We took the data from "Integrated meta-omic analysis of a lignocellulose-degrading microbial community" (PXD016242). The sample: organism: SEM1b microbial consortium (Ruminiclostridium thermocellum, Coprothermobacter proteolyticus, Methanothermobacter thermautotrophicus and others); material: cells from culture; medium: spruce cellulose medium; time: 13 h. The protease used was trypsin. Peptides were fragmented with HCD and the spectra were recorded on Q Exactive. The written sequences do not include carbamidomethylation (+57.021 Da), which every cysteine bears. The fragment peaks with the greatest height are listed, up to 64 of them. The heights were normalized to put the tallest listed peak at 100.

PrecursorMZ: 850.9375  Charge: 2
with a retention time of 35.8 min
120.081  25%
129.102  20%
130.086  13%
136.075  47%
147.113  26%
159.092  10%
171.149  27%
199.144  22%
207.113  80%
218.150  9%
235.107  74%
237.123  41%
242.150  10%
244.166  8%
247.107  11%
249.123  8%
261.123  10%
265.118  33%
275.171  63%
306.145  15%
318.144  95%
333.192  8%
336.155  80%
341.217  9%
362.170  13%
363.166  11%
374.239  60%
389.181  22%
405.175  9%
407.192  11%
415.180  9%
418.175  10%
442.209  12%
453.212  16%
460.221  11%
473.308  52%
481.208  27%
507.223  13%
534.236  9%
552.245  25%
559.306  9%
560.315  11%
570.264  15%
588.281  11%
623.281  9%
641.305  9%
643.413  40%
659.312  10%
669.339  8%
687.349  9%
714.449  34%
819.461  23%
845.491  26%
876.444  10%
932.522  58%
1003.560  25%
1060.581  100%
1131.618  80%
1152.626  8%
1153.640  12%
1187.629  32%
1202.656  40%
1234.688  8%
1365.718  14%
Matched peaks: y1 (147.11), y2 (218.15), y3 (275.17), y4 (374.24), y5 (473.31), y7 (643.41), y8 (714.45), y9 (845.49), y10 (932.52), y11 (1003.56), y12 (1060.58), y13 (1131.62), y14 (1202.66), y15 (1365.72), b2 (235.11), b3 (336.16), y1-H2O (129.10), y1-NH3 (130.09), b3-H2O (318.14), b4-H2O (481.21), b5-H2O (552.25), b6-H2O (623.28), a2 (207.11), internal VV-CO (171.15), internal VV (199.14), internal TY-CO (237.12), internal AGI (242.15), internal TY-H2O (247.11), internal FT (249.12), internal TY (265.12), internal YAA (306.15), internal AGIV (341.22), internal YAAG (363.17), internal TYAA (407.19), imm. F (120.08), imm. Y (136.08)
Proposed sequence: SFTYAAGASMAGIVVGAK
Reliability: confident
Other candidates: nothing close
Calculated monoisotopic mass: 1699.8603 Da
Precursor error: +0.1 ppm
Intensity explained: 80%
Backbone bonds with an ion: 15 of 17
Species: Coprothermobacter proteolyticus
Precursor neutral mass: 1699.860 Da
Order not shown by the fragments: S1-F2, G12-I13